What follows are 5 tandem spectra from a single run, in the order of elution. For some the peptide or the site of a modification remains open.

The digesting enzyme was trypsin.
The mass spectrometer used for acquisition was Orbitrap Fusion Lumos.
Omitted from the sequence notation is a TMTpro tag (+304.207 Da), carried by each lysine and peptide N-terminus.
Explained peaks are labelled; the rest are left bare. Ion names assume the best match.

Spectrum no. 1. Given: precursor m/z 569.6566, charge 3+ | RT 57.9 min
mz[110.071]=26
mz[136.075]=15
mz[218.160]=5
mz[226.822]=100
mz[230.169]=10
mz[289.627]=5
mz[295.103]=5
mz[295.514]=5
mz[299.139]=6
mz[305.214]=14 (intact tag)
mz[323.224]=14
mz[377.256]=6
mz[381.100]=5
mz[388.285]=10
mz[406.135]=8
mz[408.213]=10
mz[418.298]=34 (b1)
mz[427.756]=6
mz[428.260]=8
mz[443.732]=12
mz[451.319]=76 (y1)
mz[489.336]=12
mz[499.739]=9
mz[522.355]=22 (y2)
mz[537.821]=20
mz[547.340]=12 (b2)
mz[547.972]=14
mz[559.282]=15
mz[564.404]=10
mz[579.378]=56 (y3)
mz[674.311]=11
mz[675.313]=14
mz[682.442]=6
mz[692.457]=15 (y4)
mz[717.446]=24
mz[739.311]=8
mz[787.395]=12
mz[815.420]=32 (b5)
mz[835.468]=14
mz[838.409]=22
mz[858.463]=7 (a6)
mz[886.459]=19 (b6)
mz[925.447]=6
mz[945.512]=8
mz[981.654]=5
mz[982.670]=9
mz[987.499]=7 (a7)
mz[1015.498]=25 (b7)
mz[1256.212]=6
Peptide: LEGN(-17.03)NAELGAK
Match probability: 0.35
Runners-up: LEGNN(-17.03)AELGAK (0.35)
Localization is not certain.

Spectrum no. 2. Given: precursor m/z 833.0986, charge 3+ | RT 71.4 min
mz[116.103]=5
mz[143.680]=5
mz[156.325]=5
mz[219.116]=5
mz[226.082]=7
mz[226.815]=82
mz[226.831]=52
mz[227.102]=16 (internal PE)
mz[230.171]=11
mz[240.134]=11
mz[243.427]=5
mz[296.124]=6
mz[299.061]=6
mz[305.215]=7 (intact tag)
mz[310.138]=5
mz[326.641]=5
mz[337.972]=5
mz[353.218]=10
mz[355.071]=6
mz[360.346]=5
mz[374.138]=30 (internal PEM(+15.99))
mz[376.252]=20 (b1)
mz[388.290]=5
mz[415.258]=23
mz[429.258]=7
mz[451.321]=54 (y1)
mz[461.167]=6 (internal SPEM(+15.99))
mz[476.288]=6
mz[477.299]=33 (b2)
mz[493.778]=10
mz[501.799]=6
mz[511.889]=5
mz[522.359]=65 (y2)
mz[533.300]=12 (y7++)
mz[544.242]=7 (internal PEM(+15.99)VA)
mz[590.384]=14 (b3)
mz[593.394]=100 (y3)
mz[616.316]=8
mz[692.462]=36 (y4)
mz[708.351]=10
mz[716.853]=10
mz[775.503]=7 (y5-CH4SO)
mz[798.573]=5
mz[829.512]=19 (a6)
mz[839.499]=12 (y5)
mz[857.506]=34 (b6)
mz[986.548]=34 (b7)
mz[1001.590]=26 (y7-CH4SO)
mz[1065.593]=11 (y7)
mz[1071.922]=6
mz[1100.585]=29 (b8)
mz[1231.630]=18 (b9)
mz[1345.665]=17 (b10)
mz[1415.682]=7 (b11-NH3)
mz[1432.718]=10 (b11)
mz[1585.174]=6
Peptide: ATID(-18.01)GLENMNSPEM(+15.99)VAAK
Match probability: 0.85

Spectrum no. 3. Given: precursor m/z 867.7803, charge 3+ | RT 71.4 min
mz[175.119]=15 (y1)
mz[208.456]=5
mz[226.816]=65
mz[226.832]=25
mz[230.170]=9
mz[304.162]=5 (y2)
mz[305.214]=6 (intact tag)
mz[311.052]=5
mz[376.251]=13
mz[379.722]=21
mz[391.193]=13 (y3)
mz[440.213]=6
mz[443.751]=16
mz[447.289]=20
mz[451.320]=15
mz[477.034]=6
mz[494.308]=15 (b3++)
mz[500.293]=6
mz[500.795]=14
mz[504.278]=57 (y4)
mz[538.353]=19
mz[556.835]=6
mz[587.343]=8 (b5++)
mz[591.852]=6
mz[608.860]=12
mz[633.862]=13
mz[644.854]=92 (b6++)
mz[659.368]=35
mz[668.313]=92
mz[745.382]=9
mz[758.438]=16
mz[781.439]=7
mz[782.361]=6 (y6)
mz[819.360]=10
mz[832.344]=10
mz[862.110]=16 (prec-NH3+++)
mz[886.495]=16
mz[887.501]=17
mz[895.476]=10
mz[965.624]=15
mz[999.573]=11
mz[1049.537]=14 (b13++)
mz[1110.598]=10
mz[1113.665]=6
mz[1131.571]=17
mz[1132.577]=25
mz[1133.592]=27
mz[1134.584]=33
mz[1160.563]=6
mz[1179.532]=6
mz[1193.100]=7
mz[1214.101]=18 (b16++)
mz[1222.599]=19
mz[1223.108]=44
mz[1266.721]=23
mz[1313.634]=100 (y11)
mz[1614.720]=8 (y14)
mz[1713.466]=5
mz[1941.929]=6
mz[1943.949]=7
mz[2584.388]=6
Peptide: LKDGEDPGYTLYDLSER + a sodium ion in place of a proton (+21.982 Da) (site open)
Match probability: 0.90

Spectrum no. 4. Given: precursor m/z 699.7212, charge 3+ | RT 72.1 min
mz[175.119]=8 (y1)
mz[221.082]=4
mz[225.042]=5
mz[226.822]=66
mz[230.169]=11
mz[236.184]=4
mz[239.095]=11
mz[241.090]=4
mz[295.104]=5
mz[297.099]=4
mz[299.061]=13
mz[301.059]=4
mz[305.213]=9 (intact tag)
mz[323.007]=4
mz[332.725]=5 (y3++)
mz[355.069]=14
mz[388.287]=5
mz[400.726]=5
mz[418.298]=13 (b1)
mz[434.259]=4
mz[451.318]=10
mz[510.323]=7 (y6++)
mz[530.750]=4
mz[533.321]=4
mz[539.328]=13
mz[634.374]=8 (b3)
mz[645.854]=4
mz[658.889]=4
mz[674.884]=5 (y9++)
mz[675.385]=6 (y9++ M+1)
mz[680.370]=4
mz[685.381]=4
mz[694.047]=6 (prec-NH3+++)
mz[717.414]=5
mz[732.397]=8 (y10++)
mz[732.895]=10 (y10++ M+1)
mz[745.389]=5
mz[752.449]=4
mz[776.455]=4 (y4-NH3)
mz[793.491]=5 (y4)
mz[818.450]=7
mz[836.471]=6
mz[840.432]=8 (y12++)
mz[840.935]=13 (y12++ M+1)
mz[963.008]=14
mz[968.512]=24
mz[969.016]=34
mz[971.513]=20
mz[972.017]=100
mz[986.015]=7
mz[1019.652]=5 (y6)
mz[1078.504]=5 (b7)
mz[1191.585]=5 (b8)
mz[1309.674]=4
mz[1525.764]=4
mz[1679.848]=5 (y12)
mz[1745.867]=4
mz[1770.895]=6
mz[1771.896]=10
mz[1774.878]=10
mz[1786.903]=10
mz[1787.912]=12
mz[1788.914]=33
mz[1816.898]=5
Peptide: LTDDD(-18.01)MTIIEGKR
Match probability: 0.20
Runners-up: LTDDDMT(-18.01)IIEGKR (0.15)
Localization is not certain.

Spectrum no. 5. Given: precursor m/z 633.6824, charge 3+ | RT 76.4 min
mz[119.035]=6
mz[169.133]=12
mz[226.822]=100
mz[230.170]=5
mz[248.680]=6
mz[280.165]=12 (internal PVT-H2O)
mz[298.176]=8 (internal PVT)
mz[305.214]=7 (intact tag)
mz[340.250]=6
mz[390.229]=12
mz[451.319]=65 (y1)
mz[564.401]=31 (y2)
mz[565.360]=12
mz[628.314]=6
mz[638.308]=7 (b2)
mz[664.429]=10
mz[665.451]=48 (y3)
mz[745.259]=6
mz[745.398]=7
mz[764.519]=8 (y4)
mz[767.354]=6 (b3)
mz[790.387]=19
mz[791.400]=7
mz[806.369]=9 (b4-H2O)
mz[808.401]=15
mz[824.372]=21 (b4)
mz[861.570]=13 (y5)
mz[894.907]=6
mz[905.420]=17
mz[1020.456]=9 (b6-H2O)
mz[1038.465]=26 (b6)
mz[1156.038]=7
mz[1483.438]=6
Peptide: W(+31.99)DEGVDPVTLK
Match probability: 0.90